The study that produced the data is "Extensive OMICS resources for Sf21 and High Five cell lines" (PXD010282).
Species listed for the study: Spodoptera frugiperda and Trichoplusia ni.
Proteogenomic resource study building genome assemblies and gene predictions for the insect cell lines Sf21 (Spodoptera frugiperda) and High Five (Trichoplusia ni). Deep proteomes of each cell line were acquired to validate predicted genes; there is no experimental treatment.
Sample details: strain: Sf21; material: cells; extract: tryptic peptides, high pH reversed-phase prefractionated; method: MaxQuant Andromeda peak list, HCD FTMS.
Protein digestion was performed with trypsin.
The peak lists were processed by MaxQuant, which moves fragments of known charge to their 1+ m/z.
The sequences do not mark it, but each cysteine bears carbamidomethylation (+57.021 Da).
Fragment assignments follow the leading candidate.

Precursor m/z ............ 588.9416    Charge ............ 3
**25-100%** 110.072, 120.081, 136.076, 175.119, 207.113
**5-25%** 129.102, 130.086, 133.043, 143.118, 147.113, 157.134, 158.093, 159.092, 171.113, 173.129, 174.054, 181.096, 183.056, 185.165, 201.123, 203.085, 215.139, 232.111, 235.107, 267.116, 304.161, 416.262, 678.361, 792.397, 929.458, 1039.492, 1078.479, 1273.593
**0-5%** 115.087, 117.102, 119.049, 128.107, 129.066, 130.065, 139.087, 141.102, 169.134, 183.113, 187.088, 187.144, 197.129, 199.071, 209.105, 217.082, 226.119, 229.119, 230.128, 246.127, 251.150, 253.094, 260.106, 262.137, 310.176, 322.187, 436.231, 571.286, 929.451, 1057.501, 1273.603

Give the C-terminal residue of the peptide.
R (arginine).

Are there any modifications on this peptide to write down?
No, nothing to report.

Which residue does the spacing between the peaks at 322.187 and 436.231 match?
The residue matching the gap of 114.044 is asparagine (N), residue mass 114.043.

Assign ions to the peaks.
175.119 (y1); 322.187 (y2); 436.231 (y3); 678.361 (y5); 792.397 (y6); 929.458 (y7); 1273.593 (y10); 235.107 (b2); 158.093 (y1-NH3); 207.113 (a2); 199.071 (internal-SE-H2O); 217.082 (internal-SE); 110.072 (Imm-H); 120.081 (Imm-F); 136.076 (Imm-Y); 159.092 (Imm-W)

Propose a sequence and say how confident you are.
YAAWSEQHNLENFR
Conf.: near certain
Could also be: none close

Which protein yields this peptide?
NFX1-type zinc finger-containing protein 1 isoform X1 (LOC118268862, A0A9R0EJV6, Spodoptera frugiperda), residues 2042 to 2055; it is shared, with other genes numbering 1.

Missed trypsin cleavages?
None were missed.

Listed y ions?
y1, y2, y3, y5, y6, y7 and y10.

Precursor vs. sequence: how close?
Using the theoretical m/z of 588.9411, one obtains an error of +0.8 ppm.